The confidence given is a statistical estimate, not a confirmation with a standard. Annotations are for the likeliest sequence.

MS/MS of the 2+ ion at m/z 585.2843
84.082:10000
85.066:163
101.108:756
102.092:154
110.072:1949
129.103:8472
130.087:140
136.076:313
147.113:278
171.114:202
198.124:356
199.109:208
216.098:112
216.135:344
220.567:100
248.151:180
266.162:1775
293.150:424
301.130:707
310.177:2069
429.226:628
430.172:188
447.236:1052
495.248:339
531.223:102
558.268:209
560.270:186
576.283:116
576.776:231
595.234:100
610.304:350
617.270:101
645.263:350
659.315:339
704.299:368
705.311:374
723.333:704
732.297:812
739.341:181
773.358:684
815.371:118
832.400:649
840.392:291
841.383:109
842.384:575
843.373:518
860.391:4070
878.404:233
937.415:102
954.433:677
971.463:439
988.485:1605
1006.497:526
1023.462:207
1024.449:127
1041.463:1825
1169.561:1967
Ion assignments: 310.177 = y2 +KY, 447.236 = y3 +H, 610.304 = y4 +Y, 739.341 = y5 +E, 840.392 = y6 +T, 954.433 = y7 +N, 1041.463 = y8 +S, 216.135 = b2 +KS, 560.270 = b5 +NTE, 723.333 = b6 +Y, 860.391 = b7 +H, 988.485 = b8 +K, 293.150 = y2-NH3, 429.226 = y3-H2O, 937.415 = y7-NH3, 1023.462 = y8-H2O, 1024.449 = y8-NH3, 198.124 = b2-H2O, 199.109 = b2-NH3, 842.384 = b7-H2O, 843.373 = b7-NH3, 971.463 = b8-NH3, 101.108 = a1, 832.400 = a7, 576.283 = precursor-H2O^2, 576.776 = precursor-NH3^2, 1169.561 = precursor, 430.172 = int. EYH, 531.223 = int. TEYH, 558.268 = int. EYHK, 84.082 = imm(K-NH3), 110.072 = imm(H), 136.076 = imm(Y)
Candidate peptides:
* KSNTEYHKY, 99%
Modifications: none
Formula: C52H76N14O17
Calculated monoisotopic mass: 1168.5513 Da
Mass error: +2.4 ppm
Bonds covered: 8 of 8
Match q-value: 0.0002
Neutral mass: 1168.554 Da
Order not shown by the fragments: none

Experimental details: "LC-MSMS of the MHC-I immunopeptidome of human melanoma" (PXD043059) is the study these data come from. Sample organism: Homo sapiens. Sample details: extract: MHC class I immunoprecipitated peptides. The experiment did not involve protease digestion of the sample. Run on orbitrap.